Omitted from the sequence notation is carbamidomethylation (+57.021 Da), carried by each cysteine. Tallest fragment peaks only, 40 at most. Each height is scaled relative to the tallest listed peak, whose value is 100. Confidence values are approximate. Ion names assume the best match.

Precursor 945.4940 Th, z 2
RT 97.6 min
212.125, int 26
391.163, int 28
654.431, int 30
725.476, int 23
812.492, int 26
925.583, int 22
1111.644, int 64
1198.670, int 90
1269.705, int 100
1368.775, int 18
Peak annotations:
- y6, 654.431
- y7 +A, 725.476
- y8 +S, 812.492
- y9 +L, 925.583
- y11 +GE, 1111.644
- y12 +S, 1198.670
- y13 +A, 1269.705
- y14 +V, 1368.775
- b3 +FNE, 391.163
Match: FNEMVASGELSAPIVIGR
ID confidence: confident, 99%
Formula: C83H136N22O26S
Theoretical neutral mass: 1888.9717 Da
Precursor mass error: +0.9 ppm
Share of listed intensity explained: 94%
Bond coverage: 9 of 17
Order not fixed by the main ion series: F1-E3, G8-E9, P13-R18

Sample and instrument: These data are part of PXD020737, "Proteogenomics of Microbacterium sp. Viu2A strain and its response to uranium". The origin of the sample is Microbacterium sp. Shotgun proteomics of the bacterium Microbacterium sp. Viu2A exposed to 10 µM uranyl nitrate versus an unexposed control. Cells were sampled 30 min, 4 h and 24 h after exposure, and proteins were identified against a database derived from the strain's complete genome. The sample: strain: Viu2A. The protease used was trypsin. Acquisition instrument: Q Exactive HF.